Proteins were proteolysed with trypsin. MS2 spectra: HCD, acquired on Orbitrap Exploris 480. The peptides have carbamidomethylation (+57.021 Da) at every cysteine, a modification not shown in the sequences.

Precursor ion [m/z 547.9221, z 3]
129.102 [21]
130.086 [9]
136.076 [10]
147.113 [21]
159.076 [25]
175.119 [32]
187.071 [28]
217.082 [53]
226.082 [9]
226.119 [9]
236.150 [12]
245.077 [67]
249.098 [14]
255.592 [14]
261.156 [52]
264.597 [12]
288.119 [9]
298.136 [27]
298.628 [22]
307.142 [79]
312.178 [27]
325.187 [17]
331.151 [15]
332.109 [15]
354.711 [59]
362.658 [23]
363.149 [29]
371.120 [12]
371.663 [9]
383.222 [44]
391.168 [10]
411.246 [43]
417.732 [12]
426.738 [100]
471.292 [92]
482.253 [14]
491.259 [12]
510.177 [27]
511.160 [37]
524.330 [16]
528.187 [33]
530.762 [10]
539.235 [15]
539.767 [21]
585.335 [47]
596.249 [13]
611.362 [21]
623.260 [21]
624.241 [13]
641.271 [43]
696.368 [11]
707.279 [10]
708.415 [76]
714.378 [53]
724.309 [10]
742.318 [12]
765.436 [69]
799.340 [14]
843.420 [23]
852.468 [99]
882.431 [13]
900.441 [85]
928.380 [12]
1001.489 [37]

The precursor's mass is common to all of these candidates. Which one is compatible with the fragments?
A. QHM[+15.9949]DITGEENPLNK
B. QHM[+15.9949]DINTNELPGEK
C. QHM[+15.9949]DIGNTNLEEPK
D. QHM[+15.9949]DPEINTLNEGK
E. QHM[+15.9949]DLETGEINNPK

Answer: A

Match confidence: 99%
Assigned peaks:
y1-H2O: 129.102
y1-NH3: 130.086
y1: 147.113
int. TG: 159.076
int. GE: 187.071
y4(2+): 236.150
b2-NH3: 249.098
b4-H2O(2+): 255.592
y2: 261.156
b4(2+): 264.597
int. TGE: 288.119
int. NPL: 325.187
b6-H2O(2+): 362.658
b6-NH3(2+): 363.149
b6(2+): 371.663
b7-H2O(2+): 391.168
y4: 471.292
b4-H2O: 510.177
b4-NH3: 511.160
b4: 528.187
y5: 585.335
b5-H2O: 623.260
b5-NH3: 624.241
b5: 641.271
y6-H2O: 696.368
y6: 714.378
b6-H2O: 724.309
b6: 742.318
b7: 799.340
y7: 843.420
y8-H2O: 882.431
y8: 900.441
b8: 928.380
y9: 1001.489